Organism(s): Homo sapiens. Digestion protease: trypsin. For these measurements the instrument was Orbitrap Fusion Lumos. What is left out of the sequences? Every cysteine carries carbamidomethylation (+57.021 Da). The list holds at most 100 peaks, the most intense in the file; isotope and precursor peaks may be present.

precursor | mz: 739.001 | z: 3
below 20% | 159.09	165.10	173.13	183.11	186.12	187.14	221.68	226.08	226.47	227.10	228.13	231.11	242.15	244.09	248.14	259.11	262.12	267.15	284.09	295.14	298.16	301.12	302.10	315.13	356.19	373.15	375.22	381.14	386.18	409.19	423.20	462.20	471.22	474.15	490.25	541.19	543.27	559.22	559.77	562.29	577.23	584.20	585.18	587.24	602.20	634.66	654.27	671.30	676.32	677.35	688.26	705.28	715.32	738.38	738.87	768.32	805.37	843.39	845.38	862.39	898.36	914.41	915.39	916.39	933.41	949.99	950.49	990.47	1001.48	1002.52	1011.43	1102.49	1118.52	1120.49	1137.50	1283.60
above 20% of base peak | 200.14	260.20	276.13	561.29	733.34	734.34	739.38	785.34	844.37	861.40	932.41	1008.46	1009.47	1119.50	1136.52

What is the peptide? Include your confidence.
NLQDAENFFQFQGDADDLK
How sure: near certain, 99%
Runners-up: none in contention

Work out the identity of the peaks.
y7: 733.34
y9: 1008.46
a2: 200.14
y8-NH3: 844.37
y9 M+1: 1009.47
y5: 561.29
y2: 260.20
internal FQ: 276.13
b8: 932.41
y10-NH3: 1119.50
y8: 861.40
b7: 785.34
y10: 1136.52
y7 M+1: 734.34
y11: 1283.60
b8-NH3: 915.39
y10-NH3 M+1: 1120.49
y6: 676.32
y8-NH3 M+1: 845.38
y3: 375.22
b8 M+1: 933.41
b2: 228.13
b6: 671.30
y4: 490.25
internal QD: 244.09
b7-NH3: 768.32
internal QDA: 315.13
y8-H2O: 843.39
b6-NH3: 654.27
y10-H2O: 1118.52
y10-H2O 2+: 559.77
internal NF: 262.12
b3: 356.19
b4: 471.22
y7-H2O: 715.32
b8-H2O: 914.41
b8-NH3 M+1: 916.39
y5 M+1: 562.29
internal FF: 295.14
internal DAD: 302.10
internal FQ-CO: 248.14
internal AENF: 462.20
internal FFQ: 423.20
internal NFF: 409.19
internal LQ: 242.15
internal FF-CO: 267.15
internal QGD: 301.12

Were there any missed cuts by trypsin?
There are none.

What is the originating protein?
Spectrin beta chain, erythrocytic (SPTB, P11277), residues 738 to 756.